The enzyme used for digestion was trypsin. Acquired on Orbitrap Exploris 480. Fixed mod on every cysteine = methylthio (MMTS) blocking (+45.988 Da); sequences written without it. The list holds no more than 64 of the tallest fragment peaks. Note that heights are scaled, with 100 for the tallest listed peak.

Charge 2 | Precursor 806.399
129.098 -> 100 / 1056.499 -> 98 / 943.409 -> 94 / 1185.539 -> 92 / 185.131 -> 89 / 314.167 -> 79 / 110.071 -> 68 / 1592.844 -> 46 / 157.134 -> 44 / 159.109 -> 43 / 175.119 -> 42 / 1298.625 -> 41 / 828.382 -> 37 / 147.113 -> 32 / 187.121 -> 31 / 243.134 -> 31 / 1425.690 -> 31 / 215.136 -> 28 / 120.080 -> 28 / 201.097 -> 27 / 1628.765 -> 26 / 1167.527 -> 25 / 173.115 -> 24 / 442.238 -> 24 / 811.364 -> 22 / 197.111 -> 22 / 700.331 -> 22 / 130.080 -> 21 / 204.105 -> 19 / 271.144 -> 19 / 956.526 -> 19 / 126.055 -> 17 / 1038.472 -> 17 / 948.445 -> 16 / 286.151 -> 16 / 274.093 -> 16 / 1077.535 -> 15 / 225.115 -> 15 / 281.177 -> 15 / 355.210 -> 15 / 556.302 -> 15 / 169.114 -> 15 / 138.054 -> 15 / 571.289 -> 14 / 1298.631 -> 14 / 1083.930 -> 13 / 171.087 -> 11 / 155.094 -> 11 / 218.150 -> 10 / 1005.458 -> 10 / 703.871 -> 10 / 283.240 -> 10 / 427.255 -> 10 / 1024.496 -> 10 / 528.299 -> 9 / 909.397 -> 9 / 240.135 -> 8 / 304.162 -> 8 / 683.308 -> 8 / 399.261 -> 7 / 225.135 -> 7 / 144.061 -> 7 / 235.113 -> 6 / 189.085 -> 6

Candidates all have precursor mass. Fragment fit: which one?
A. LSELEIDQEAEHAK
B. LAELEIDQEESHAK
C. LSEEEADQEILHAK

B fits best. Matches among the b and y ions: 3 for A, 15 for B and 3 for C.

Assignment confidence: 99%
Marked peaks: y1+ (147.113), y2+ (218.150), y3+ (355.210), y4+ (442.238), y5+ (571.289), y6+ (700.331), y7+ (828.382), y8+ (943.409), y9+ (1056.499), y10+ (1185.539), y11+ (1298.625), b2+ (185.131), b3+ (314.167), b4+ (427.255), b5+ (556.302), y6-NH3+ (683.308), y7-NH3+ (811.364), y9-H2O+ (1038.472), y10-H2O+ (1167.527), b9-NH3+ (1024.496), a2+ (157.134), a4+ (399.261), internal-EL (243.134), Imm-H (110.071)